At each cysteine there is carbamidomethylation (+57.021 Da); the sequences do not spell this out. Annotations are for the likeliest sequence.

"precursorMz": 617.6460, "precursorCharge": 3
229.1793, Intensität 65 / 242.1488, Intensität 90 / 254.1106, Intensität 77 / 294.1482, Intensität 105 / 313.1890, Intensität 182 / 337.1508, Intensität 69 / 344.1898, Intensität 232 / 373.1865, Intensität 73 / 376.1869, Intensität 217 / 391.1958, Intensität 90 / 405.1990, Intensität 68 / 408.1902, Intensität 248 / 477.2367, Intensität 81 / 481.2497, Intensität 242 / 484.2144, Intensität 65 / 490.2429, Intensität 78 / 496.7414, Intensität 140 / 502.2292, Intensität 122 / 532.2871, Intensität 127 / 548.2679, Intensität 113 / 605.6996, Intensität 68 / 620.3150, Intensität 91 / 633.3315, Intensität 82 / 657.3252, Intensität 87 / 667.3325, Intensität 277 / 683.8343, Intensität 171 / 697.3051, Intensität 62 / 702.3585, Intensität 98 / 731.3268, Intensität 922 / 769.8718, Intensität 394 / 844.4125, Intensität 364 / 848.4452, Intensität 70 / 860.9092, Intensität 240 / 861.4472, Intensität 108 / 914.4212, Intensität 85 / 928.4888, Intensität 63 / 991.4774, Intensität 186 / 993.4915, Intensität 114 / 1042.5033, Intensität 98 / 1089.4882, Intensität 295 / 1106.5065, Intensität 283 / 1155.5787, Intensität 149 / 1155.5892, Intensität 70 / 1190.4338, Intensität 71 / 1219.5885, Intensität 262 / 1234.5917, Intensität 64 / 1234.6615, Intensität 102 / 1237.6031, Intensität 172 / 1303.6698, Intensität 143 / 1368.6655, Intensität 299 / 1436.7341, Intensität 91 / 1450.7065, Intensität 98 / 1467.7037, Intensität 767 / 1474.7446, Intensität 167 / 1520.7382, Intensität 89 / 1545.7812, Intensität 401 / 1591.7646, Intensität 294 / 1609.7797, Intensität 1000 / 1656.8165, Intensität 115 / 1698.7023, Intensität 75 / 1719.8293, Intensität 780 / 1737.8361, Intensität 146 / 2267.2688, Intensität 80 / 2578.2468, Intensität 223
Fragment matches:
| m/z | ion |
|---|---|
| 294.1482 | y(2)+ |
| 408.1902 | y(3)+ |
| 731.3268 | y(5)+ |
| 844.4125 | y(6)+ |
| 991.4774 | y(7)+ |
| 1106.5065 | y(8)+ |
| 1219.5885 | y(9)+ |
| 683.8343 | y(10)++ |
| 1467.7037 | y(11)+ |
| 769.8718 | y(12)++ |
| 1609.7797 | y(13)+ |
| 1737.8361 | y(14)+ |
| 242.1488 | b(2)+ |
| 313.1890 | b(3)+ |
| 344.1898 | y(3)-CH4SO+ |
| 481.2497 | y(4)-CH4SO+ |
| 667.3325 | y(5)-CH4SO+ |
| 1042.5033 | y(8)-CH4SO+ |
| 1089.4882 | y(8)-NH3+ |
| 1155.5892 | y(9)-CH4SO+ |
| 1474.7446 | y(12)-CH4SO+ |
| 1520.7382 | y(12)-H2O+ |
| 1545.7812 | y(13)-CH4SO+ |
| 1591.7646 | y(13)-H2O+ |
| 1719.8293 | y(14)-H2O+ |
| 860.9092 | y(14)-NH3++ |
| 376.1869 | int FLD |
| 391.1958 | int AATF |
| 477.2367 | int TFLD |
Top candidate: LQAATFLDFLWHNM(ox)K
How sure: confident
Other candidates: none
Mods: oxidation on M14 | Precursor mass error: -1.3 ppm | Cleavages seen: 12 of 14 | Source protein: Transducin beta-like protein 3 (Tbl3, Q8C4J7) | Position in protein: 775-789 | Protein's organism: Mus musculus | Measured neutral mass: 1849.916 Da | Peptide ends: one end was not made by the enzyme

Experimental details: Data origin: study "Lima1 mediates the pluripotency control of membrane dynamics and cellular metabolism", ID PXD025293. The sample was sourced from Mus musculus. Sample details: treatment: proximity-dependent biotinylation of Lima1 interactors; extract: anti-biotin antibody enrichment of biotinylated peptides. Proteins were cut into peptides with trypsin. Analysis was carried out on timsTOF Pro. Fragment m/z values are singly charged equivalents where a charge could be assigned, and as recorded otherwise.